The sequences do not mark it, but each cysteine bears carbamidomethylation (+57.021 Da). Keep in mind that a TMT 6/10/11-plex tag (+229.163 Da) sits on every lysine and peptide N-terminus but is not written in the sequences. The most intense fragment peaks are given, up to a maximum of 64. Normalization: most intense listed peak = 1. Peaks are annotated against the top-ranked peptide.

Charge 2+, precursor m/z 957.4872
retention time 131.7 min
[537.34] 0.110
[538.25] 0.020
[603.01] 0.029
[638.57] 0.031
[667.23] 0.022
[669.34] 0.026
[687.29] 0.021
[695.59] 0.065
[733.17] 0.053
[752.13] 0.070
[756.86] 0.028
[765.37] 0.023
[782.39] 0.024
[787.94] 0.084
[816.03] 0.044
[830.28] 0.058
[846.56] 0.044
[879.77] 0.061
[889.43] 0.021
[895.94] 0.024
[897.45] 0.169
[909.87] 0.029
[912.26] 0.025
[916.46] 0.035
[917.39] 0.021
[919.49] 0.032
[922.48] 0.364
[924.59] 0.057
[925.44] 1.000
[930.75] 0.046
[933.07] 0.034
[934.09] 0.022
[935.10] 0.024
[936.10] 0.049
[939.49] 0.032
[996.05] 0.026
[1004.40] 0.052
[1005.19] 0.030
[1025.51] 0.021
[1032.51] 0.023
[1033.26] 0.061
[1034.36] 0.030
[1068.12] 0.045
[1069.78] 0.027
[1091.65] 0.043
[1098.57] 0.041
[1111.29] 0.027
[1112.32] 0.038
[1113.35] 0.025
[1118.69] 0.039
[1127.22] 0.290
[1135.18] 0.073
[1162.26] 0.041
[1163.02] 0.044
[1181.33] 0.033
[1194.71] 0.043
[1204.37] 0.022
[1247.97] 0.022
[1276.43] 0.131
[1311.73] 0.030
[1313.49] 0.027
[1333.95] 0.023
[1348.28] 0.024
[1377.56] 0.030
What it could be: no peptide assigned
Neutral mass: 1912.960 Da

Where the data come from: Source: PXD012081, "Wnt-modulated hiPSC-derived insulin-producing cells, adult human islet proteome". The sample was sourced from Homo sapiens. Sample conditions: run type: fraction series; material: hiPSC-derived pancreatic endocrine cells and adult pancreatic islets (mixed in TMT pool); extract: basic pH reversed-phase peptide fraction. The protein sample was treated with trypsin for digestion. MS/MS on Orbitrap Fusion, fragmentation by CID. Fragment tolerance: 0.5 m/z.